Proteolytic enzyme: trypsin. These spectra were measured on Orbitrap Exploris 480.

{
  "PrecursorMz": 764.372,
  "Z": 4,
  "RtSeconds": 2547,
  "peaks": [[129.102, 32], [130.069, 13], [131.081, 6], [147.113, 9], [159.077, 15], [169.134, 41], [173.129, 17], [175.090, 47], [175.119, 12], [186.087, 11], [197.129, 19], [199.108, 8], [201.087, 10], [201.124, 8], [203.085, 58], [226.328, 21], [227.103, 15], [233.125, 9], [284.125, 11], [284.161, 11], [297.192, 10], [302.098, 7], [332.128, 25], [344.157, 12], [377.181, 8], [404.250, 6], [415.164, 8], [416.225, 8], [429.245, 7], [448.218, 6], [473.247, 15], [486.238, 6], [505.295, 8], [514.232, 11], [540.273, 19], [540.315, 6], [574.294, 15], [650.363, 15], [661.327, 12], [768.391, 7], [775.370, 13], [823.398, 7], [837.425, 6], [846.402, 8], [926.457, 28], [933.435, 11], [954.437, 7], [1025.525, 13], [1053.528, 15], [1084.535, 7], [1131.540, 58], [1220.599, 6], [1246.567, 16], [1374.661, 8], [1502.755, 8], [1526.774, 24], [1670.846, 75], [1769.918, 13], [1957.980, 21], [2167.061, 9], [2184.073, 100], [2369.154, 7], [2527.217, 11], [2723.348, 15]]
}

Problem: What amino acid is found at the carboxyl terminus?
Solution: Arginine, R.

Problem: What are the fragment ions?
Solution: y1 175.119; y4 416.225; y5 473.247; y6 574.294; y7 661.327; y8 775.370; y9 846.402; y10 933.435; y12 1131.540; y13 1246.567; y14 1374.661; y15 1502.755; y17 1670.846; y18 1769.918; y20 1957.980; y22 2184.073; y24 2369.154; y25++ 1220.599; y26 2527.217; y28 2723.348; b2 203.085; b3 332.128; y22-NH3 2167.061; a2 175.090; int(SA-CO) 131.081; int(SA) 159.077; int(PV-CO) 169.134; int(GQ) 186.087; int(PV) 197.129; int(PT) 199.108; int(AE) 201.087; int(EP) 227.103; int(PEG) 284.125; int(PVS) 284.161; int(PAK) 297.192; int(SAGQ) 344.157; int(PEGM) 415.164; int(PEGMV) 514.232; int(PAKKD) 540.315

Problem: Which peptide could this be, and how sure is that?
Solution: MAEPVSAGQPEGMVPAKKDPTSANSTGPSGR
Certainty: 99%
Runners-up: none

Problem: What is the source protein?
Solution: G protein-regulated inducer of neurite outgrowth 1 (Gprin1, A0A8I6AJM0), residues 312 to 342.

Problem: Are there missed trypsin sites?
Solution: 2 left uncut: after K17 and K18.

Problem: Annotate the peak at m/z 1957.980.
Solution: The m/z 1957.980 peak is y20, meaning the last 20 residues (GMVPAKKDPTSANSTGPSGR), charge 1+.

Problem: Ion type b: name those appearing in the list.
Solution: b2 and b3.